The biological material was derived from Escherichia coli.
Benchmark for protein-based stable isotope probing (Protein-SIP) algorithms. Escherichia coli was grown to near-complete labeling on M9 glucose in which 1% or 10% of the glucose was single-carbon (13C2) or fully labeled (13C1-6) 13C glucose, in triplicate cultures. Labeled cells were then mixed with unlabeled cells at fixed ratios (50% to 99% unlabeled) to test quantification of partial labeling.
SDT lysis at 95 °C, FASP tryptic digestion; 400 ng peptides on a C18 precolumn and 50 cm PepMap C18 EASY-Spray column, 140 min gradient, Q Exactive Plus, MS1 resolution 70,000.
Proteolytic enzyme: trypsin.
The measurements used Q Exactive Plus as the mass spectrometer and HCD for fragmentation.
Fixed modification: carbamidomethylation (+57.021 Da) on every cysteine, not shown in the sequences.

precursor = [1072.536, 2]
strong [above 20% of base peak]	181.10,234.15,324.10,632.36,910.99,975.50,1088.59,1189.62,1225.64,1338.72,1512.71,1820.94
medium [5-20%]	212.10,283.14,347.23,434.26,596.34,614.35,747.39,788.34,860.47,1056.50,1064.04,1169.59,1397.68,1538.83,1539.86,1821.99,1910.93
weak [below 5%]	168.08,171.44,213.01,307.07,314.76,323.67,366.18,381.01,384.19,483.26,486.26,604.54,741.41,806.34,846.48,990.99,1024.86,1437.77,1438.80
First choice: YCPNATVLHIDIDPTSISK (99%)
Modified residues: only the fixed ones; Matched intensity: 83%; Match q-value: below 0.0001; From protein: Acetolactate synthase isozyme 3 large subunit (ilvI, P00893); Location: 294-312; Precursor neutral mass: 2143.057 Da; Order taken from the database: P3-A5, P14-T15, S18-K19
Peak assignments: y(2) (234.15) | y(3) (347.23) | y(4) (434.26) | y(6) (632.36) | y(7) (747.39) | y(8) (860.47) | y(9) (975.50) | y(10) (1088.59) | y(11) (1225.64) | y(12) (1338.72) | y(13) (1437.77) | y(14) (1538.83) | y(17) (1820.94) | y(17)++ (910.99) | y(18)++ (990.99) | b(2) (324.10) | b(7) (806.34) | b(9) (1056.50) | b(10) (1169.59) | b(12) (1397.68) | b(13) (1512.71) | b(17) (1910.93) | y(6)-H2O (614.35) | b(7)-H2O (788.34) | prec-NH3++ (1064.04) | PN internal (212.10) | PNA internal (283.14) | HID internal (366.18) | PNAT internal (384.19) | PNATV internal (483.26) | PTSIS internal (486.26) | PNATVL internal (596.34)